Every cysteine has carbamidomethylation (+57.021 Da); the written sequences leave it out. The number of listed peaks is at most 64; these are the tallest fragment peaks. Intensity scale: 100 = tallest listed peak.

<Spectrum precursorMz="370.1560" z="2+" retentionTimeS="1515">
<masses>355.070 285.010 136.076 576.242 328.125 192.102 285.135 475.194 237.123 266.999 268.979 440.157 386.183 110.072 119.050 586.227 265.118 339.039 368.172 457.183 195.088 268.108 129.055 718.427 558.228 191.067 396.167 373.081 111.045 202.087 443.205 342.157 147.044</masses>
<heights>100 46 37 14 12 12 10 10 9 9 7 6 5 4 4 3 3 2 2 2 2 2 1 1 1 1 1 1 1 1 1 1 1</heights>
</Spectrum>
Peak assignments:
ion	m/z
Imm-H	110.072
Imm-Y	136.076
y(2)	191.067
a(2)	237.123
b(2)	265.118
y(3)	328.125
int FHG	342.157
int TFH-H2O	368.172
int TFH	386.183
int TFHG	443.205
y(4)-H2O	457.183
y(4)	475.194
y(5)-H2O	558.228
y(5)	576.242
Best candidate: YTFHGD
Confidence: probable
Other candidates: none found
PTMs: none
Backbone bonds with an ion: 4 of 5
Precursor neutral mass: 738.297 Da

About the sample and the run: Organism: Homo sapiens. How were the ions fragmented? By HCD.